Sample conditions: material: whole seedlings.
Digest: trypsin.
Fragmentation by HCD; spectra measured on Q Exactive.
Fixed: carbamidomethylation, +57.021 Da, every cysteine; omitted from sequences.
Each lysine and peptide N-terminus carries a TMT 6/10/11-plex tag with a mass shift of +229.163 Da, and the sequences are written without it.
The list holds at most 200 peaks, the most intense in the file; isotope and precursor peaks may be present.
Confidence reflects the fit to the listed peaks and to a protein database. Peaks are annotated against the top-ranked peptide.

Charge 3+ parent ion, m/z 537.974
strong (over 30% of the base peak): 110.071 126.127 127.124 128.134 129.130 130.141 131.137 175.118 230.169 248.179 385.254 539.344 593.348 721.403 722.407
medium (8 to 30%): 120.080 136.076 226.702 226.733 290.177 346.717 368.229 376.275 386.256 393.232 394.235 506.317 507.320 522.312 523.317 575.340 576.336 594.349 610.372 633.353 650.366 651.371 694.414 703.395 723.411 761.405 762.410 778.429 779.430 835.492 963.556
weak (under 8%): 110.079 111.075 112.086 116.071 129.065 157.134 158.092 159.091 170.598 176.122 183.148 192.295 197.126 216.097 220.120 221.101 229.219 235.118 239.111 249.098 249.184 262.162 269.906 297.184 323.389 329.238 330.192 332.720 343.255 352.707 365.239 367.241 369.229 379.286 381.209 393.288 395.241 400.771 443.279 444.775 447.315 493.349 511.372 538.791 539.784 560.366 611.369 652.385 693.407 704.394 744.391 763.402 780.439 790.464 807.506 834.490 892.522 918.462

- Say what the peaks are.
  y1 +R 175.12; y3 +PL 385.25; y4 +H 522.31; y5 +Q 650.37; y6 +Q 778.43; b1 +Y 393.23; b2 +L 506.32; b3 +S 593.35; b4 +Q 721.40; b5 +L 834.49; y1-NH3 158.09; y3-H2O 367.24; y3-NH3 368.23; y6-NH3 761.41; y6-NH3++ 381.21; b3-H2O 575.34; b4-H2O 703.40; a1 365.24; a4 693.41; SQ internal 216.10; HP internal 235.12; H immonium 110.07; R-NH3 immonium 112.09; Y immonium 136.08; cleaved tag 230.17; tag reporter 126.13; tag reporter 127.12; tag reporter 128.13; tag reporter 129.13; tag reporter 130.14; tag reporter 131.14; H immonium 13C 111.08; y1 13C 176.12; y3-NH3 13C 369.23; y3 13C 386.26; b1 13C 394.24; b1 13C2 395.24; y4 13C 523.32; b3 13C 594.35; y5 13C 651.37; y5 13C2 652.39; y6 13C 779.43; y6 13C2 780.44

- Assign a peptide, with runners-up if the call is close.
  YLSQLQQHPLR
Match probability: 99%
Next best: -

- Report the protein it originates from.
  Peroxisomal membrane protein PMP22 (PMP22, Q9ZS51), residues 14 to 24.

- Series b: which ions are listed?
  b1, b2, b3, b4 and b5.

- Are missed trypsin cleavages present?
  No missed sites.

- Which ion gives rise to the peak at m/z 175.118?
  It is y1 at m/z 175.118: the last residue (R), charge 1+.